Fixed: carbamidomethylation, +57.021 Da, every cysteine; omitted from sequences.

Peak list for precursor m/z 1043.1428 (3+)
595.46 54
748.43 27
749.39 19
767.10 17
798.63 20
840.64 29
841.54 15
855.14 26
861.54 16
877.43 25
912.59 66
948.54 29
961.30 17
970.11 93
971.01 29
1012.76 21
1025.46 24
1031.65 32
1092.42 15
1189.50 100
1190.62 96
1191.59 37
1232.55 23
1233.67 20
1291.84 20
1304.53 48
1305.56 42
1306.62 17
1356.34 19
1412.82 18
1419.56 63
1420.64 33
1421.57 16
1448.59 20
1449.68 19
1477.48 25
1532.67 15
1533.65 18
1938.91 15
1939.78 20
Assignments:
595.46 y(10)²⁺
748.43 b(6) or y(6)
767.10 y(13)²⁺
798.63 b(14)²⁺
840.64 y(14)²⁺
855.14 b(15)²⁺
861.54 b(7)
877.43 y(7)
912.59 b(16)²⁺
948.54 y(16)²⁺
961.30 b(17)-H2O²⁺ or b(17)-NH3²⁺
970.11 b(17)²⁺
1012.76 y(17)²⁺
1092.42 y(9)
1189.50 y(10)
1232.55 b(11)
1233.67 b(11) isotope
1291.84 b(23)²⁺
1304.53 y(11)
1305.56 y(11) isotope
1356.34 b(24)²⁺
1412.82 b(25)²⁺
1419.56 y(12)
1420.64 y(12) isotope
1448.59 b(13)
1449.68 b(13) isotope
1477.48 b(26)²⁺
1532.67 y(13)
1938.91 b(17)
1939.78 b(17) isotope
Proposed sequence: ILDKYDLNGAESEFLDDPSQESDELER
Estimated probability: 99%
Calculated monoisotopic mass: 3126.4153 Da
Share of listed intensity explained: 76%
Backbone bonds with an ion: 14 of 26
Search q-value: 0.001
From protein: Putative outer membrane protein BBA52 (BB_A52, Q44845)
Residues: 207-233
Protein's organism: Borreliella burgdorferi
Neutral mass: 3126.407 Da
Stretches of unproven order: I1-L7, N8-A10, S12-E13, S19-Q20, E21-D23

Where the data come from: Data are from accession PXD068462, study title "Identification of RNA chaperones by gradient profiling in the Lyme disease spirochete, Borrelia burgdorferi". Species sampled: Borreliella burgdorferi. Cell lysate separated on 10-40% glycerol gradient into 20 fractions; filter-aided SDS/urea digestion with trypsin, C18 desalting; nanoAcquity BEH C18 nanoLC, LTQ Orbitrap Velos, top-10 data-dependent CID, label-free. Sample details: run type: fraction series; strain: B31-5A4; material: cell lysate; medium: BSK-II medium; extract: glycerol gradient 10-40% fraction; fraction: fraction 1. Peptides were generated by digestion with trypsin. For these measurements the instrument was LTQ Orbitrap Velos and fragmentation was done by CID. Expect fragment mass errors of up to 0.5 m/z.